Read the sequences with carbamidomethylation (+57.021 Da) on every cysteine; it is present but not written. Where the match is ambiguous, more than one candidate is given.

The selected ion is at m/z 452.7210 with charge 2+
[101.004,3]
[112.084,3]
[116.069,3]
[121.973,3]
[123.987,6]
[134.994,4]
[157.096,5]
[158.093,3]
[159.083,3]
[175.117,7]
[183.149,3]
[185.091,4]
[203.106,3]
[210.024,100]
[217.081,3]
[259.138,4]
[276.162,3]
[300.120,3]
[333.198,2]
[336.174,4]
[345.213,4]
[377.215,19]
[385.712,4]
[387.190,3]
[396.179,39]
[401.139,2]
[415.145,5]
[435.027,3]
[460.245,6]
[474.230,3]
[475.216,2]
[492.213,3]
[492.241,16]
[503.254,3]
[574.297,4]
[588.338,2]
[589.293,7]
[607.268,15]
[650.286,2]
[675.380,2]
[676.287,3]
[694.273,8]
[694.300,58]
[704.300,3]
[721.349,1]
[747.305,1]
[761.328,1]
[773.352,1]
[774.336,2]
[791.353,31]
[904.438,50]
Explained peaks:
| m/z | ion |
|---|---|
| 175.117 | y1 +R |
| 377.215 | y3 +TT |
| 492.241 | y4 +D |
| 607.268 | y5 +D |
| 694.300 | y6 +S |
| 791.353 | y7 +P |
| 396.179 | y7²⁺ |
| 158.093 | y1-NH3 |
| 259.138 | y2-NH3 |
| 474.230 | y4-H2O |
| 475.216 | y4-NH3 |
| 676.287 | y6-H2O |
| 183.149 | a2 |
| 904.438 | precursor |
| 157.096 | internal PS-CO |
| 185.091 | internal PS |
| 203.106 | internal TT |
| 217.081 | internal DT |
| 300.120 | internal PSD |
| 415.145 | internal PSDD |
| 112.084 | immonium R-NH3 |
Putative peptide: LPSDDTTR
Reliability: near certain
Mods: none | Monoisotopic mass: 903.4298 Da | Precursor error: -2.6 ppm | Share of listed intensity explained: 59% | Bond coverage: 6 of 7 | Neutral mass: 903.427 Da

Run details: Sample details: organism: Mycobacterium bovis BCG; medium: Sauton medium; extract: SDS-PAGE gel band, in-gel trypsin digest. Proteolytic enzyme: trypsin. Tandem mass spectra were obtained on TripleTOF 5600.